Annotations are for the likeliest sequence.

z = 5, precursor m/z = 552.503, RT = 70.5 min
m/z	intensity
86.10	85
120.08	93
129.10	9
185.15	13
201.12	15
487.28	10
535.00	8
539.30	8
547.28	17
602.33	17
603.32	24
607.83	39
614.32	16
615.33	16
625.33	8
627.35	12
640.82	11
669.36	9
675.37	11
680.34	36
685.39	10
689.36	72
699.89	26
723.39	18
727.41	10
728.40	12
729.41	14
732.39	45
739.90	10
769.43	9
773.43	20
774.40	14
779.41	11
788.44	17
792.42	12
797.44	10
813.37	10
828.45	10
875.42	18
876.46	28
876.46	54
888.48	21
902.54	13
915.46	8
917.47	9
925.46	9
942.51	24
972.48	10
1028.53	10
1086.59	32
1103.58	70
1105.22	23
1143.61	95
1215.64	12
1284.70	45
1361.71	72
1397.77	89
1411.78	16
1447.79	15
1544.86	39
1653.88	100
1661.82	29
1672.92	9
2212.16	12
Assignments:
| m/z | ion |
|---|---|
| 86.10 | Imm-L/I |
| 120.08 | Imm-F |
| 539.30 | b16^3+ |
| 547.28 | y5 |
| 607.83 | y13^2+ |
| 669.36 | b7 |
| 675.37 | y6 |
| 732.39 | y7 |
| 797.44 | b8 |
| 828.45 | b17-17^2+ |
| 876.46 | b18-18^2+ |
| 888.48 | y9 |
| 1086.59 | y11 |
| 1143.61 | y12 |
| 1284.70 | b13 |
| 1361.71 | y14 |
| 1397.77 | b14 |
| 1544.86 | b15 |
| 1672.92 | b17 |
Top candidate: AGLKSPDKPVGSFLFAGPTGVGKTEAAR, 0.90
Formula: C124H200N34O37
Explained intensity: 47%
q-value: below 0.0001
Neutral mass: 2757.479 Da
Stretches of unproven order: A1-D7, P9-F13, P18-T19, G20-V21, T24-R28

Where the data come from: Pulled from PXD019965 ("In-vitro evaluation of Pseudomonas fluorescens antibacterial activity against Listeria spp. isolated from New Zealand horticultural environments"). Species of origin: Pseudomonas fluorescens. Sample details: material: cells; medium: BHI broth; time: 24 h growth; extract: whole-cell lysate, tryptic digest. Digested with trypsin. The data come from TripleTOF 6600.